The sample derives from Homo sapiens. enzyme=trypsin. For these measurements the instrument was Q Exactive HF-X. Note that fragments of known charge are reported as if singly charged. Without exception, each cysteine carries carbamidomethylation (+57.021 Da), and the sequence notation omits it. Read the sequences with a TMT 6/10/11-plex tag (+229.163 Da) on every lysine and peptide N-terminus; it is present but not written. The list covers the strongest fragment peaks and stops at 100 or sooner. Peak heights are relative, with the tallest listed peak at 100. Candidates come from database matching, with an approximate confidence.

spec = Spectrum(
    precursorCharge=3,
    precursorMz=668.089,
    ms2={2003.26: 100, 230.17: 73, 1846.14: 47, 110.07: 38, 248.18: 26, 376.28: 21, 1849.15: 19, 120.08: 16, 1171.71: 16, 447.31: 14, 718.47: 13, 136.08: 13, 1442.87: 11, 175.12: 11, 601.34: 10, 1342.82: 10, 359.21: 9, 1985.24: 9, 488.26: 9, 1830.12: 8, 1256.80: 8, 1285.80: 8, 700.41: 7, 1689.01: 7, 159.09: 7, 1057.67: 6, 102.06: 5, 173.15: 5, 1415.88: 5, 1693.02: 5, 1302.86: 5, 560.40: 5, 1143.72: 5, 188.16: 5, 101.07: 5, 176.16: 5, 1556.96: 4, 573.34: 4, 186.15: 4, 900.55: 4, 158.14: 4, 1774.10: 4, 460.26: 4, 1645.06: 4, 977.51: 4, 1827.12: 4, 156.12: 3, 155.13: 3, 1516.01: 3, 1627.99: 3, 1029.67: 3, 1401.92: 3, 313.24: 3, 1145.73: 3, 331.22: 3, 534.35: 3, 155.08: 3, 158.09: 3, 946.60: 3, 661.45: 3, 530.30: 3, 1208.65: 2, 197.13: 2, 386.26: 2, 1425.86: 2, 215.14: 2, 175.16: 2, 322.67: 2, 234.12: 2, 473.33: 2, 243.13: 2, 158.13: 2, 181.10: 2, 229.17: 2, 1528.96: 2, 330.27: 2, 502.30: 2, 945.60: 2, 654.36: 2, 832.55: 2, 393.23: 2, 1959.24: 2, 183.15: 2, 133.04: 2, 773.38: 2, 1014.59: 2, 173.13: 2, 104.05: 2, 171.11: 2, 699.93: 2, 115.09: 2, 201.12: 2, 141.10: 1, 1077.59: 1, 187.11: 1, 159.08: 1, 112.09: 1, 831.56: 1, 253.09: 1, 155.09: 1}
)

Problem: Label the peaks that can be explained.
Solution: {"y1": 376.28, "y2": 447.31, "y3": 560.40, "y4": 661.45, "y5": 718.47, "y6": 831.56, "y7": 945.60, "y8": 1302.86, "y9": 1401.92, "b1": 359.21, "b2": 488.26, "b3": 601.34, "b4": 700.41, "b5": 1057.67, "b6": 1171.71, "b9": 1442.87, "a5": 1029.67, "a6": 1143.72, "imm E": 102.06, "cleaved tag": 230.17}

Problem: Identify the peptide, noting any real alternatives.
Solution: EELVKNLGTIAK, almost certain, 99%

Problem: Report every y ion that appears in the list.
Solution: y1, y2, y3, y4, y5, y6, y7, y8 and y9.

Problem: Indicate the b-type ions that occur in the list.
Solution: b1, b2, b3, b4, b5, b6 and b9.